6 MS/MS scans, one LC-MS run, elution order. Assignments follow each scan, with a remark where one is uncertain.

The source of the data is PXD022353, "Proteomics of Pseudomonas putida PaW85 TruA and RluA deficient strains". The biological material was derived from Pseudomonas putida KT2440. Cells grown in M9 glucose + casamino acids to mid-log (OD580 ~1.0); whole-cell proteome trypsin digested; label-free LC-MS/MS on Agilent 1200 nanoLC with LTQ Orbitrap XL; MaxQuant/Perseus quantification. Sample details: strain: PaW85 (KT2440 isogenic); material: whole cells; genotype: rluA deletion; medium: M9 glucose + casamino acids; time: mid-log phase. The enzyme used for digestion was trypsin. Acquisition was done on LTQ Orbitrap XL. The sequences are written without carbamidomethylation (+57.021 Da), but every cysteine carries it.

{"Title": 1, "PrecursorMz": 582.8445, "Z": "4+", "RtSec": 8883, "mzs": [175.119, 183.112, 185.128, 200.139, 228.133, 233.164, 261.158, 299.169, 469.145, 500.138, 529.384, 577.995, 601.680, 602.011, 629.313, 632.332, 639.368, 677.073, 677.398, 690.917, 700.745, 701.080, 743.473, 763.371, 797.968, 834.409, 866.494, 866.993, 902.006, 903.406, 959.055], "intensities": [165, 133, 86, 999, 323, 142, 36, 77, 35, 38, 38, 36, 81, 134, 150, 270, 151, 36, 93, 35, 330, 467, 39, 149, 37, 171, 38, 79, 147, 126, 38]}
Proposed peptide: NIAIIAHVDHGKTTLVDKLLR selected as M+1 0.99
Monoisotopic mass: 2326.3485 Da | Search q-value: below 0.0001 | Species: Pseudomonas putida | Precursor neutral mass: 2327.349 Da (M+1 peak)
Interpreted peaks: y1 at 175.119, int IA at 185.128, a2 at 200.139, b2 at 228.133, b3 at 299.169, y4 at 529.384, y15^3+ at 577.995, y16^3+ at 601.680, y16^3+ M+1 at 602.011, y17^3+ at 639.368, y18^3+ at 677.073, y12^2+ at 690.917, y19^3+ at 700.745, y19^3+ M+1 at 701.080, y6 at 743.473, y14^2+ at 797.968, y15^2+ at 866.494, y15^2+ M+1 at 866.993, y16^2+ at 902.006

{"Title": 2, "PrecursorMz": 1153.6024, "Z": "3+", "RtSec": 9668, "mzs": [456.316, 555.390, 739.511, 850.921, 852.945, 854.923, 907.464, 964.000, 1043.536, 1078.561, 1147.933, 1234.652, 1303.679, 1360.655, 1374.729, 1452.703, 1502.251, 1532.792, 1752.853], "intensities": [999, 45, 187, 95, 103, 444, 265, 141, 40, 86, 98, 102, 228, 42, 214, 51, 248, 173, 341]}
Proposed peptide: NIVHGINHGDITADDKIISAASCTTN[Deamidated]AIVPVLK 0.85
Monoisotopic mass: 3457.7875 Da | Precursor error: -0.6 ppm | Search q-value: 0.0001 | Species: Pseudomonas putida | Precursor neutral mass: 3457.785 Da
Interpreted peaks: y4 at 456.316, y5 at 555.390, y7 at 739.511, b16^2+ at 850.921, b17^2+ at 907.464, b18^2+ at 964.000, b21^2+ at 1078.561, precursor-NH3^3+ at 1147.933, y12 at 1303.679, b26^2+ at 1360.655, y13 at 1374.729, b28^2+ at 1452.703, b29^2+ at 1502.251, y15 at 1532.792

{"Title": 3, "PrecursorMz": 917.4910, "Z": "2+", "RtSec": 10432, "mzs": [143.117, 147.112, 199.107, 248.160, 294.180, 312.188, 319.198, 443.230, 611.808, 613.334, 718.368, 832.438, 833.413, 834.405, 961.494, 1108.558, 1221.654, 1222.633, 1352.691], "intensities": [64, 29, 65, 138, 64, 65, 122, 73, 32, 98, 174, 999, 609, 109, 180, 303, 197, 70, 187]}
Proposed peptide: GIPTLMLFKN[Deamidated]GNVEATK 0.95
Monoisotopic mass: 1832.9706 Da | Precursor error: -1.7 ppm | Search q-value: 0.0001 | Species: Pseudomonas putida | Precursor neutral mass: 1832.967 Da
Interpreted peaks: a2 at 143.117, y1 at 147.112, int PT at 199.107, y2 at 248.160, int IPT-H2O at 294.180, int IPT at 312.188, y3 at 319.198, int PTLM at 443.230, b6 at 613.334, y7 at 718.368, y15^2+ at 832.438, y8 at 833.413, y9 at 961.494, y10 at 1108.558, y11 at 1221.654, y12 at 1352.691

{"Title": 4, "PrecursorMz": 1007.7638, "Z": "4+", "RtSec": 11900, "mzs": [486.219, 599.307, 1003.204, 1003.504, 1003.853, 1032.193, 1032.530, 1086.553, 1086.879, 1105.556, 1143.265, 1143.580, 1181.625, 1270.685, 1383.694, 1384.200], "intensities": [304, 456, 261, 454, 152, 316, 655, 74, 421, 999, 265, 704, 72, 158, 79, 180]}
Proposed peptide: ADVEALLGYSGALSDFTFSAGKHPALHPGQTAVIERDGK selected as M+2 0.60
Precursor neutral mass: 4027.026 Da (M+2 peak)
Interpreted peaks: b5 at 486.219, b6 at 599.307, y29^3+ at 1003.204, y30^3+ at 1032.193, y30^3+ M+1 at 1032.530, y31^3+ at 1086.553, y31^3+ M+1 at 1086.879, y32^3+ at 1105.556, y33^3+ at 1143.265, y12 at 1270.685, y26^2+ at 1383.694, y26^2+ M+1 at 1384.200

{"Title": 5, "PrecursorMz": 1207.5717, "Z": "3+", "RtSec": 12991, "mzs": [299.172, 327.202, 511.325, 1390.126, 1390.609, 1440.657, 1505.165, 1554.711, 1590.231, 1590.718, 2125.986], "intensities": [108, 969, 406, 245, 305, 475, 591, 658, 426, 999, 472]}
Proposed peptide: LVNLAVETGCDALHPGYGFLSENAELAEICAER selected as M+2 0.60
Precursor neutral mass: 3619.693 Da (M+2 peak)
Interpreted peaks: int NLA at 299.172, b3 at 327.202, b5 at 511.325, y25^2+ at 1390.126, y26^2+ at 1440.657, y27^2+ at 1505.165, y28^2+ at 1554.711, y29^2+ at 1590.231, y19 at 2125.986

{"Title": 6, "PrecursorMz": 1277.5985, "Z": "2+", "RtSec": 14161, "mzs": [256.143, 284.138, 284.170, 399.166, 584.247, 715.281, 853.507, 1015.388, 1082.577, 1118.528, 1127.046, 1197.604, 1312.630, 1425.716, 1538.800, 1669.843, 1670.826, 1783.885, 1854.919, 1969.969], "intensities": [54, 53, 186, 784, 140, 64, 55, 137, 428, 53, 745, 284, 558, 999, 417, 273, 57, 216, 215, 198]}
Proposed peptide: DGQPWDANMILDDGGDLTELLHK selected as M+1 0.50; else DGQPWDANMILDDGGDLTEILHK selected as M+1 0.50
Leucine and isoleucine cannot be told apart here.
Precursor neutral mass: 2553.182 Da (M+1 peak)
Interpreted peaks (first sequence): int PW-CO at 256.143, int PW at 284.138, y2 at 284.170, int PWD at 399.166, b5 at 584.247, int PWDANM at 715.281, y7 at 853.507, b9 at 1015.388, y10 at 1082.577, y20-NH3^2+ at 1118.528, y20^2+ at 1127.046, y11 at 1197.604, y12 at 1312.630, y13 at 1425.716, y14 at 1538.800, y15 at 1669.843, y16 at 1783.885, y17 at 1854.919, y18 at 1969.969